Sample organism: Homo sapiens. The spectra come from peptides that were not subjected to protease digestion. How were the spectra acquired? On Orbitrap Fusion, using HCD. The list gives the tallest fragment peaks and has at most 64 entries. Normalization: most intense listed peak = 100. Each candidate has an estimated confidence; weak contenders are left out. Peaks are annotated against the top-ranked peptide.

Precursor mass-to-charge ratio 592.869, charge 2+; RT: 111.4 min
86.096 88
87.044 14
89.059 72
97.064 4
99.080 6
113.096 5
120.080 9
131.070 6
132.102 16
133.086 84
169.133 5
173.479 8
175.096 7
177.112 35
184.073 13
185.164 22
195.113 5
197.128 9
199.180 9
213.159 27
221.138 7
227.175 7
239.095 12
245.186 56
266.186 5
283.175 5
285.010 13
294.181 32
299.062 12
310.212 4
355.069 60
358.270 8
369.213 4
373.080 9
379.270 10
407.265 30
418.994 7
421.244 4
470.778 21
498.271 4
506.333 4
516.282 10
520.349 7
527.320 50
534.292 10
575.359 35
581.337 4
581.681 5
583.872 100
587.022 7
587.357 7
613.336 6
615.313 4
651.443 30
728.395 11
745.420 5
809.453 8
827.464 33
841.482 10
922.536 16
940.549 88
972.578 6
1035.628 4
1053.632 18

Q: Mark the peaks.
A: 132.102 [y1] | 245.186 [y2] | 358.270 [y3] | 651.443 [y6] | 972.578 [y9] | 213.159 [b2] | 534.292 [b5] | 728.395 [b7] | 827.464 [b8] | 940.549 [b9] | 1053.632 [b10] | 227.175 [y2-H2O] | 516.282 [b5-H2O] | 613.336 [b6-H2O] | 809.453 [b8-H2O] | 922.536 [b9-H2O] | 1035.628 [b10-H2O] | 185.164 [a2] | 169.133 [int. PV-CO] | 195.113 [int. PP] | 197.128 [int. PV] | 294.181 [int. PPV] | 310.212 [int. PVI] | 407.265 [int. PPVI] | 520.349 [int. PPVIL] | 86.096 [Imm-L/I] | 120.080 [Imm-F]

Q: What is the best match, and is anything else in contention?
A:
#1 VLFSSPPVILL, very strong, 99%

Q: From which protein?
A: Major prion protein (PRNP, P04156), residues 233 to 243.

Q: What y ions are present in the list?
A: y1, y2, y3, y6 and y9.

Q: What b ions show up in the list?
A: b2, b5, b7, b8, b9 and b10.

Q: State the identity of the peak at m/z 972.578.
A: The ion y9 accounts for m/z 972.578: the last 9 residues (FSSPPVILL), charge 1+.